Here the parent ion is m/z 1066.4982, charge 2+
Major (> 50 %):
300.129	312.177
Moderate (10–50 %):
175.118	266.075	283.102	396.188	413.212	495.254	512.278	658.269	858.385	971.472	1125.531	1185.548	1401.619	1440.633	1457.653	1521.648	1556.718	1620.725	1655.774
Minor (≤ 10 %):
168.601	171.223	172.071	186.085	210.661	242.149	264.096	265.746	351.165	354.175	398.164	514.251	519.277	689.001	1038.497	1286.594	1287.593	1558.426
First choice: NGQIVVGNTM(ox)MLSLAC(cam)DHR, probability 55% / NGQIVVGNTMM(ox)LSLAC(cam)DHR, probability 45%
From protein: Dihydrolipoamide acetyltransferase component of pyruvate dehydrogenase complex (Fjoh_1552, A5FJN7); Residues: 501-519; Precursor neutral mass: 2130.982 Da
Identified fragments for the first candidate: 172.071 [b_2], 175.118 [y_1], 186.085 [internal-GQ], 242.149 [internal-QI], 283.102 [b_3-NH3], 300.129 [b_3], 312.177 [y_2], 396.188 [b_4-NH3], 413.212 [b_4], 495.254 [b_5-NH3], 512.278 [b_5], 658.269 [y_5], 858.385 [y_7], 971.472 [y_8], 1185.548 [y_10-CH4SO], 1286.594 [y_11-CH4SO], 1287.593 [y_11-CH4SO iso1], 1457.653 [y_13-CH4SO], 1521.648 [y_13], 1556.718 [y_14-CH4SO], 1620.725 [y_14]

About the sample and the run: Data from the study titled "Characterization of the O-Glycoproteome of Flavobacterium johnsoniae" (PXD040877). Sample species: Flavobacterium johnsoniae UW101. Sample conditions: strain: UW101; material: soluble fraction; extract: SDS-PAGE gel bands, trypsin digest. enzyme=trypsin. The spectra were recorded on Orbitrap Fusion Lumos.